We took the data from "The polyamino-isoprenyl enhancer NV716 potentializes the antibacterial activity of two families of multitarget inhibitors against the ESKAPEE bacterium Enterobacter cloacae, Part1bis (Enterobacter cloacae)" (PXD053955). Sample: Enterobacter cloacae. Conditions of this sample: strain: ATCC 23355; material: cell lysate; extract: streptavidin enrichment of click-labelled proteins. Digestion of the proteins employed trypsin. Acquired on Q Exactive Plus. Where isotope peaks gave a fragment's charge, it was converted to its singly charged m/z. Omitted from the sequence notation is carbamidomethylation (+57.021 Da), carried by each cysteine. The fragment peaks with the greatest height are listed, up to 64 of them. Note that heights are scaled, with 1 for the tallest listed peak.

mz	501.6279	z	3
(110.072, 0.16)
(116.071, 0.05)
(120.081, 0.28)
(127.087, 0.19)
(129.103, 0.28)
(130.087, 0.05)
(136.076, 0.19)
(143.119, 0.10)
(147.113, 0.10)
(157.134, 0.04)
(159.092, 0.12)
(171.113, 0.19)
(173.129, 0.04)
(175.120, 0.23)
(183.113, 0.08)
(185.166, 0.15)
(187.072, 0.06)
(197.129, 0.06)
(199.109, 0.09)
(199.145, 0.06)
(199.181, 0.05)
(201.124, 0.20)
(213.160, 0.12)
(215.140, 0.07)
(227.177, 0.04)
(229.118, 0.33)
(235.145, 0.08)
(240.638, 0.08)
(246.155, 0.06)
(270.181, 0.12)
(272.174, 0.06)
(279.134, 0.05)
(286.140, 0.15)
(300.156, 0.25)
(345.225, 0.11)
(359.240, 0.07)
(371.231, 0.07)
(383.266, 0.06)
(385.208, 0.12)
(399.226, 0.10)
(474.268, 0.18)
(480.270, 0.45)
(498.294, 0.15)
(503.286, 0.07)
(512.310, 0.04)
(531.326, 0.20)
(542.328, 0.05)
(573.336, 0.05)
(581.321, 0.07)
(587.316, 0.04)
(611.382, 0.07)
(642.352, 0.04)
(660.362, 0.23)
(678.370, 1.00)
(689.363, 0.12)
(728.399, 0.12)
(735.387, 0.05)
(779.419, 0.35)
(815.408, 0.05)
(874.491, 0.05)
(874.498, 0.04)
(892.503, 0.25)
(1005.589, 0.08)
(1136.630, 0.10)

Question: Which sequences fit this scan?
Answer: LDAVVILTPTPAHR
Posterior probability: 99%

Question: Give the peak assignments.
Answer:
110.072 → immonium H
143.119 → int AV-CO
171.113 → int AV
175.120 → y1
185.166 → int VI-CO
187.072 → int DA
197.129 → int LT-H2O
199.109 → int TP
199.145 → int VV
199.181 → int IL-CO
201.124 → a2
213.160 → int VI
215.140 → int LT
227.177 → int IL
229.118 → b2
240.638 → y4 2+
270.181 → int AVV
286.140 → int DAV
300.156 → b3
371.231 → a4
383.266 → int AVVI
385.208 → int DAVV
399.226 → b4
480.270 → y4
498.294 → b5
581.321 → y5
611.382 → b6
660.362 → y6-H2O
678.370 → y6
779.419 → y7
874.491 → y8-H2O
892.503 → y8
1005.589 → y9

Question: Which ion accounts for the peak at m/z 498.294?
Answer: m/z 498.294 is labelled b5, which refers to the first 5 residues (LDAVV), charge 1+.

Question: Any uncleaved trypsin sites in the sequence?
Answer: No.

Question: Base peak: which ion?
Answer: Ion y6 is the peak at m/z 678.370: the last 6 residues (PTPAHR), charge 1+.

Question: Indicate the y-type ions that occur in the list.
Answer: y1, y4, y5, y6, y7, y8 and y9.